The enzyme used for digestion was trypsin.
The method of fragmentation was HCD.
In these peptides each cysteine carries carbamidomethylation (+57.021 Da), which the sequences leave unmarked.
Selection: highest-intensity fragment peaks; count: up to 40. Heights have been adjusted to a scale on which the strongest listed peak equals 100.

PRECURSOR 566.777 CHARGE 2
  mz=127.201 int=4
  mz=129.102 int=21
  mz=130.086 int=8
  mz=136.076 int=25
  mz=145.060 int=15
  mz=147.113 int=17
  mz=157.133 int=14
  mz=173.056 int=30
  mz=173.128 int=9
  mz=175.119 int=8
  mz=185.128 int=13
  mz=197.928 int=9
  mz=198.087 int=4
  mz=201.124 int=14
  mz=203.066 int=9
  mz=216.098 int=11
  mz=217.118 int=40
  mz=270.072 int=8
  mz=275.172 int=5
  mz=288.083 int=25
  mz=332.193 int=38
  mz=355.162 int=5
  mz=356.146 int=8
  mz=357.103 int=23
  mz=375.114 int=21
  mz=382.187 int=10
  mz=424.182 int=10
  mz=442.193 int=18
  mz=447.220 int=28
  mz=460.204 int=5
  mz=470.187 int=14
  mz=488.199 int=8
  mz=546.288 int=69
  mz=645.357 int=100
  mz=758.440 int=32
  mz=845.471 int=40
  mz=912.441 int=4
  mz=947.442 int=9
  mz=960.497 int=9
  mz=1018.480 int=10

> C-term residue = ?
Lysine (K).

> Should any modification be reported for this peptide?
Nope.

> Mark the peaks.
147.113 = y1 +K; 275.172 = y2 +Q; 332.193 = y3 +G; 447.220 = y4 +D; 546.288 = y5 +V; 645.357 = y6 +V; 758.440 = y7 +L; 845.471 = y8 +S; 960.497 = y9 +D; 173.056 = b2 +DG; 288.083 = b3 +D; 375.114 = b4 +S; 488.199 = b5 +L; 129.102 = y1-H2O; 130.086 = y1-NH3; 270.072 = b3-H2O; 357.103 = b4-H2O; 470.187 = b5-H2O; 145.060 = a2; 460.204 = a5; 173.128 = internal SL-CO; 201.124 = internal SL; 203.066 = internal DS

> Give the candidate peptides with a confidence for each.
DGDSLVVDGQK (confident, 99%)

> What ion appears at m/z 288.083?
The m/z 288.083 peak is b3, meaning the first 3 residues (DGD), charge 1+.